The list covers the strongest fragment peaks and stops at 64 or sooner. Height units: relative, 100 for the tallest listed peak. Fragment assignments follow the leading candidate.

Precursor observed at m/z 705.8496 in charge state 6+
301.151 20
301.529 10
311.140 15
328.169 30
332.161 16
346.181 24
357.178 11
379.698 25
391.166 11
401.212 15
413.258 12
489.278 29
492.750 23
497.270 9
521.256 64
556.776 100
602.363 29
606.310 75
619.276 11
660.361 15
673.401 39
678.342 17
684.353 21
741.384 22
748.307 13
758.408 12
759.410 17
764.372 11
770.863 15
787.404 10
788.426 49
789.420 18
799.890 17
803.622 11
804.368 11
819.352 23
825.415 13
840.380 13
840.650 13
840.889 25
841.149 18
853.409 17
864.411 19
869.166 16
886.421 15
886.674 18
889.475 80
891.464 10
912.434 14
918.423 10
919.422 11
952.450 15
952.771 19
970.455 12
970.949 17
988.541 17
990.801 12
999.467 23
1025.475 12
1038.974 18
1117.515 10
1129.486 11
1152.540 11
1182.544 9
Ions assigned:
  301.151 internal TQA
  328.169 b3-H2O
  346.181 b3
  357.178 internal DQI
  379.698 y7²⁺
  401.212 y3
  492.750 y9²⁺
  521.256 y10²⁺
  556.776 y11²⁺
  606.310 y12²⁺
  684.353 y14²⁺
  741.384 b7-H2O
  759.410 b7
  764.372 y15²⁺
  799.890 y16²⁺
  864.411 y17²⁺
  919.422 y26³⁺
  952.450 y27³⁺
  970.455 y19²⁺
  970.949 y19²⁺ 13C
  1038.974 y20²⁺
Peptide candidates:
1. MLTITQALFDQIVAHAREDHPDEAC(cam)GVVAGPEGSGRPER	90%
Calculated mass: 4229.0382 Da; Precursor mass error: +3.7 ppm; Matched intensity: 43%; Backbone bonds with an ion: 16 of 38; Species: Streptomyces peucetius; Observed mass: 4229.054 Da; Residues the ladder does not order: M1-T3, I4-A7, L8-I12, A14-D19, P21-D22, G26-V27, P31-E32, G33-R36, P37-R39

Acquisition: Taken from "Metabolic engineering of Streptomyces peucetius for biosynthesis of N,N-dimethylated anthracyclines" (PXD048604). The sample derives from Streptomyces peucetius subsp. caesius. Proteins were subjected to digestion with trypsin. Instrument and fragmentation method: Q Exactive HF, HCD.